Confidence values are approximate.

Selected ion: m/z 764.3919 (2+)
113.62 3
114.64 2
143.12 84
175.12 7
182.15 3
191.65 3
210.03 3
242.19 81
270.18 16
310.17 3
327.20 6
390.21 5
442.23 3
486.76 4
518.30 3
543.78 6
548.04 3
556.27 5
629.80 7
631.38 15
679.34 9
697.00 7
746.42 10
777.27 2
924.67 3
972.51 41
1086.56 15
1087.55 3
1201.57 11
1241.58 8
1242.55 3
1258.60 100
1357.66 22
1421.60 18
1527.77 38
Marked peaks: a1 (143.12), y1 (175.12), a2 (242.19), b2 (270.18), b3 (327.20), y3 (390.21), b4 (442.23), y8^2 (486.76), y4 (518.30), y9^2 (543.78), b5 (556.27), y11^2 (629.80), y5 (631.38), y12^2 (679.34), y6 (746.42), y8 (972.51), y9 (1086.56), y10 (1201.57), y11-17 (1241.58), y11 (1258.60), y12 (1357.66), precursor (1527.77)
First choice: (cam)-IVGDNPEDIKNTR, 0.75

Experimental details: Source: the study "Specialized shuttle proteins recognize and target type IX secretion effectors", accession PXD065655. The biological material was derived from Flavobacterium johnsoniae. Recorded for this sample: strain: CJ1827 (streptomycin-resistant derivative of ATCC 17061); material: cell lysate; medium: Casitone Yeast Extract (CYE); extract: anti-GFP co-immunoprecipitation after DSSO cross-linking. Peptides were generated by digestion with trypsin. Recorded on Q Exactive Plus. These are deconvoluted peaks, so an ion of higher charge, the precursor included, can appear at its 1+ m/z.